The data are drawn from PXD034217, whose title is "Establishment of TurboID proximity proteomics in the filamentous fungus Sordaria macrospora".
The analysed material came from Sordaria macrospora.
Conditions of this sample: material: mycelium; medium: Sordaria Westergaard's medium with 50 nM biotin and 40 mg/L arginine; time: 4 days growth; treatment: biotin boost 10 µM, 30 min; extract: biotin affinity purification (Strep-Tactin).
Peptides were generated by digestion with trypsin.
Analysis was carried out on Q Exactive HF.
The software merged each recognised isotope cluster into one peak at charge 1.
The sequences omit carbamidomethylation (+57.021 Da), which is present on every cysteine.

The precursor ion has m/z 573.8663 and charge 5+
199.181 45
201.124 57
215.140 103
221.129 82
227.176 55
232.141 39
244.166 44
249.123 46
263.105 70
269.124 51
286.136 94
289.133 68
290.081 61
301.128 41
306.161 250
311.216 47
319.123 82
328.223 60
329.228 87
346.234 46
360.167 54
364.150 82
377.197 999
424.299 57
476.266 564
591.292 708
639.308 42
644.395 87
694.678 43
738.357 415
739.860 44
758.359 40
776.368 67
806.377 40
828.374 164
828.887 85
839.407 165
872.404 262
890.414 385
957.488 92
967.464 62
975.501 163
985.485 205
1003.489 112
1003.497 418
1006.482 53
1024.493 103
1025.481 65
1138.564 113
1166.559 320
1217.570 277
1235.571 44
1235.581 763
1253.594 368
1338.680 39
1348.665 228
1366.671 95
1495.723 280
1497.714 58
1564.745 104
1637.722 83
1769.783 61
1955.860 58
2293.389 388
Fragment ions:
- y2 +MR, 306.161
- y3 +A, 377.197
- y4 +V, 476.266
- y5 +D, 591.292
- y6 +F, 738.357
- y7 +T, 839.407
- y9 +GA, 967.464
- y10 +G, 1024.493
- b6, 639.308
- b7 +H, 776.368
- b8 +N, 890.414
- b9 +L, 1003.497
- b10 +Y, 1166.559
- b11 +S, 1253.594
- b12 +L, 1366.671
- b13 +E, 1495.723
- b14²⁺ +C, 828.374
- b17 +WGG, 1955.860
- y2-NH3, 289.133
- y3-NH3, 360.167
- y10-H2O, 1006.482
- b7-H2O, 758.359
- b8-H2O, 872.404
- b9-H2O, 985.485
- b11-H2O, 1235.581
- b12-H2O, 1348.665
- b13-NH3²⁺, 739.860
- b14-H2O, 1637.722
- a9, 975.501
- a10, 1138.564
- a12, 1338.680
- internal SL, 201.124
- internal TF-CO, 221.129
- internal TF, 249.123
- internal FD, 263.105
- internal EC, 290.081
- internal WGG, 301.128
- internal TFD, 364.150
Interpretation: ETSHALHNLYSLECWGGATFDVAMR [very high]
PTMs: only the fixed ones | Formula: C125H185N35O39S2 | Bond coverage: 18 of 24 | Source protein: Pyruvate carboxylase (SMACR_05967, A0A8S8ZUM7) | Position in protein: 566-590 | Organism: Sordaria macrospora | Order not fixed by the main ion series: E1-L6, M24-R25